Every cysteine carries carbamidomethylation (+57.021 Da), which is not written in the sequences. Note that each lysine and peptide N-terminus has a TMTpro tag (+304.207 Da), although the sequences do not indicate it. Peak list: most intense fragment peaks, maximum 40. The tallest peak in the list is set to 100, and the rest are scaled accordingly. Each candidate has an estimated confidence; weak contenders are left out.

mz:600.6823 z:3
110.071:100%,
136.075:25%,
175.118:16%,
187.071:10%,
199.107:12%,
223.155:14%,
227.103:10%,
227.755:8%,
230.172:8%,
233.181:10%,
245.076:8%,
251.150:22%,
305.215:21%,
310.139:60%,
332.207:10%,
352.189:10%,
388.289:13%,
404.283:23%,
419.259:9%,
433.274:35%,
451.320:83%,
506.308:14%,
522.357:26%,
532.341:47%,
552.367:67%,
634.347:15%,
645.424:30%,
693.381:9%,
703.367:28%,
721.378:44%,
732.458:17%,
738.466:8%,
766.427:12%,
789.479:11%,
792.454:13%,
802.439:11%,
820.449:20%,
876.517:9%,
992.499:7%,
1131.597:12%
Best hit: QVLSGSGESVTK 99%
Modifications: only the fixed ones
Chemical formula: C65[13C]14H136N16[15N]4O26
Calculated monoisotopic mass: 1799.0286 Da
Matched intensity: 37%
Bonds covered: 9 of 11
Protein: Transcription termination factor 2 (TTF2, Q9UNY4)
Location: 1139-1150
Residues the ladder does not order: G7-E8, S9-V10
Interpreted peaks: 305.215 intact tag, 433.274 b1, 451.320 y1, 532.341 b2, 552.367 y2, 645.424 b3, 732.458 b4, 738.466 y4, 789.479 b5, 876.517 b6, 1131.597 b9-H2O

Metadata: Source species: Homo sapiens. The sample: material: cells. Peptides were generated by digestion with trypsin. Fragmentation by HCD.